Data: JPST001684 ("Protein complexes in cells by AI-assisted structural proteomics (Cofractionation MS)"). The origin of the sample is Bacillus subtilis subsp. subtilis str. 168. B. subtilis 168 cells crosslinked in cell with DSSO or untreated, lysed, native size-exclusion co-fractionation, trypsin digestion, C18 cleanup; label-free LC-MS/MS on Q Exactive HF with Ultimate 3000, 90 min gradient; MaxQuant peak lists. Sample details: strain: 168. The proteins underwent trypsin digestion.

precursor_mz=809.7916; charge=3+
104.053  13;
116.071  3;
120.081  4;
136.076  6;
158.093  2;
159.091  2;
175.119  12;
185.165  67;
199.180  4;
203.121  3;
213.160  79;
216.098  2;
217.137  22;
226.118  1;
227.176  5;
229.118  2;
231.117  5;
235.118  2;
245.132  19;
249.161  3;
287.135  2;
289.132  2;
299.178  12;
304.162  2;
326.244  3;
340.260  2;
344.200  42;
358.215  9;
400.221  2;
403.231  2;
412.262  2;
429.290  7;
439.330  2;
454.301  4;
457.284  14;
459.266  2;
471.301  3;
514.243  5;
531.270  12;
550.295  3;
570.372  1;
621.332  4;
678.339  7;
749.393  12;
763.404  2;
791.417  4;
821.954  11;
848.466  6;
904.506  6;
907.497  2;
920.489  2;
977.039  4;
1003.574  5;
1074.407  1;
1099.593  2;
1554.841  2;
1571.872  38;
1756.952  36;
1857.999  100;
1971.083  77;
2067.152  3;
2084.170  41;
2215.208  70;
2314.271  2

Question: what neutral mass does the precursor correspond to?
2426.353 Da, where the mass equals 3 times (m/z − 1.00728).

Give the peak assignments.
175.12 is y1; 531.27 is y4; 678.34 is y5; 791.42 is y6; 904.51 is y7; 1003.57 is y8; 1571.87 is y13; 821.95 is y14++; 1756.95 is y15; 1858.00 is y16; 1971.08 is y17; 2084.17 is y18; 2215.21 is y19; 2314.27 is y20; 213.16 is b2; 344.20 is b3; 457.28 is b4; 570.37 is b5; 158.09 is y1-NH3; 289.13 is y2-NH3; 514.24 is y4-NH3; 1554.84 is y13-NH3; 977.04 is y17-H2O++; 2067.15 is y18-NH3; 1099.59 is y19-NH3++; 185.17 is a2; 429.29 is a4; 199.18 is int. LL-CO; 203.12 is int. VM-CO; 216.10 is int. TN; 217.14 is int. ML-CO; 226.12 is int. PQ; 227.18 is int. LL; 231.12 is int. VM; 245.13 is int. ML; 287.14 is int. TNA; 326.24 is int. VLL; 358.22 is int. MLL; 400.22 is int. LTNA; 459.27 is int. MLLT; 104.05 is immonium M; 120.08 is immonium F

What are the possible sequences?
LVMLLTNAPSIRDVLLFPQMR (99%)

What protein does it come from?
Lysine--tRNA ligase (lysS, P37477), residues 477 to 497.

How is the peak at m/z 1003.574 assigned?
The peak at m/z 1003.574 is the ion y8, which here means the last 8 residues (VLLFPQMR), charge 1+.